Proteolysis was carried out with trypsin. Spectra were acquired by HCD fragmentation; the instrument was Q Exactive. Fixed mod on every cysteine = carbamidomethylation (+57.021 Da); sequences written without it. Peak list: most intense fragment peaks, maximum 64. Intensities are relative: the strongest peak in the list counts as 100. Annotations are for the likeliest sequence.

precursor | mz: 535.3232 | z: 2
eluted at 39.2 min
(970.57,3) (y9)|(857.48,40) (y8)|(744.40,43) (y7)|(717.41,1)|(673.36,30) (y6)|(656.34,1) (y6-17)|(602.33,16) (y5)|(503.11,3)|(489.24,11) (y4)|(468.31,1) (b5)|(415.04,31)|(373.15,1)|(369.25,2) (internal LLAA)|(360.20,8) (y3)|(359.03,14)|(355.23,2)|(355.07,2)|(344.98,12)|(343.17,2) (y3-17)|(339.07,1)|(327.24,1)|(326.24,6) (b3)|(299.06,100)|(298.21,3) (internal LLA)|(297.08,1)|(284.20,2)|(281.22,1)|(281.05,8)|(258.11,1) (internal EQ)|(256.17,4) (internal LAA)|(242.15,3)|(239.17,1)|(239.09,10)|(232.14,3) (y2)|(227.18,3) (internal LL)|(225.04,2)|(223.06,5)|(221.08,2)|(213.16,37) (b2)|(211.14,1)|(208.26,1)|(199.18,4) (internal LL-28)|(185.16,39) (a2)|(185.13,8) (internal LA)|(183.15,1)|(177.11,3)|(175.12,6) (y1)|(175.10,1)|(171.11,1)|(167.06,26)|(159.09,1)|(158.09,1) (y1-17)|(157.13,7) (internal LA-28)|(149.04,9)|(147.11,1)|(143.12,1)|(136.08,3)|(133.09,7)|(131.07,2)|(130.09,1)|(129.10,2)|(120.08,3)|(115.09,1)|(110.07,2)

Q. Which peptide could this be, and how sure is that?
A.
* VLLAALEQGR	near certain, 99%

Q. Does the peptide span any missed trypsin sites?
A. Zero missed sites.

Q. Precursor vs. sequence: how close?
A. Theory gives m/z 535.3218; the error is then +2.5 ppm.

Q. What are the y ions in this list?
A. y1, y2, y3, y4, y5, y6, y7, y8 and y9.

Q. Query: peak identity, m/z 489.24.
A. The ion y4 accounts for m/z 489.24: the last 4 residues (EQGR), charge 1+.